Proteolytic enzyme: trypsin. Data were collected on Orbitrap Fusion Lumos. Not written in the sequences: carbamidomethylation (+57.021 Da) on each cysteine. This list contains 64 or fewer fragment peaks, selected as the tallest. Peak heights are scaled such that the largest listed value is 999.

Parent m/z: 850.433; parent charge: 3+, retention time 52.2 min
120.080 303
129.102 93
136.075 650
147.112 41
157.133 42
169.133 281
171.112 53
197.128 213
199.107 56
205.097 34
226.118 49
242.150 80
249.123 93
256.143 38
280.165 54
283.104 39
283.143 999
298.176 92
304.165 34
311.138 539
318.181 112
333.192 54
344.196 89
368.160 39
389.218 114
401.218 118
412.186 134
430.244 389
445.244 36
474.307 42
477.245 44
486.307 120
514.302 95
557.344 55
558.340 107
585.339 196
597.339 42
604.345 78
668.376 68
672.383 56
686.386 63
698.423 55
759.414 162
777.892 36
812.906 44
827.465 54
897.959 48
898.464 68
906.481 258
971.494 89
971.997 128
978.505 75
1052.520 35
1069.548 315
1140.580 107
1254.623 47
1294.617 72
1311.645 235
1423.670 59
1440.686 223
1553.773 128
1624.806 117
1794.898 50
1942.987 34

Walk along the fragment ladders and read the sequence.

For the precursor at m/z 850.433 in charge state 3+, the neutral mass is 2548.277 Da.

y series, C-terminal end first, starting from the mass of water plus a proton (19.018):
y1 147.112: +128.094 = K
y2 333.192: +186.080 = W
y3 430.244: +97.052 = P
y4 558.340: +128.096 = K
y5 672.383: +114.043 = N
y6 759.414: +87.031 = S
y7 906.481: +147.067 = F
y8 1069.548: +163.067 = Y
y9 1140.580: +71.032 = A
y10 1254.623: +114.043 = N
y11 1311.645: +57.022 = G
y12 1440.686: +129.041 = E
y13 1553.773: +113.087 = L/I
y14 1624.806: +71.033 = A
y16 1794.898: +170.092 = a gap that may be A + V, or G + L/I (this step gives no order)
Going from the last y ion to the whole peptide (MH+): 754.39 = an open gap

Reading the b ions from the N-terminus, with a proton (1.007) as the start:
b2 311.138: +310.131 = a gap that may be F + Y (this step gives no order)
b3 412.186: +101.048 = T

Across the two ladders, b 412.186 to the complement of y 1794.898: 343.21 = an open gap

These singly charged ions give only part of the sequence: [310.131 Da]T[343.21 Da][170.092 Da]ALEGNAYFSNKPWK. Mass does not tell L from I, so L stands for either.

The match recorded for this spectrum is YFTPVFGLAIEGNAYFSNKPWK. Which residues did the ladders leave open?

310.131: YF, 310.132 by calculation
343.21: PVF, 343.190 by calculation
170.092: GL, 170.106 by calculation
Peptide mass: 2548.279 Da (calculated).

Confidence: almost certain, 99%
Peak annotations:
120.080: immonium F
129.102: y1-H2O
136.075: immonium Y
147.112: y1
169.133: int PV-CO
171.112: int GL
197.128: int PV
199.107: int TP
205.097: int FG
242.150: int GLA
249.123: int FT
280.165: int TPV-H2O
283.143: a2
298.176: int TPV
304.165: int VFG
311.138: b2
318.181: int FGL
333.192: y2
344.196: int PVF
389.218: int FGLA
401.218: int PVFG
412.186: b3
430.244: y3
445.244: int FTPV
477.245: int FSNK
514.302: int PVFGL
558.340: y4
585.339: int PVFGLA
672.383: y5
759.414: y6
812.906: y14++
897.959: y16++
898.464: y16++ iso1
906.481: y7
971.494: y17++
971.997: y17++ iso1
978.505: b9-H2O
1052.520: y8-NH3
1069.548: y8
1140.580: y9
1254.623: y10
1294.617: y11-NH3
1311.645: y11
1423.670: y12-NH3
1440.686: y12
1553.773: y13
1624.806: y14
1794.898: y16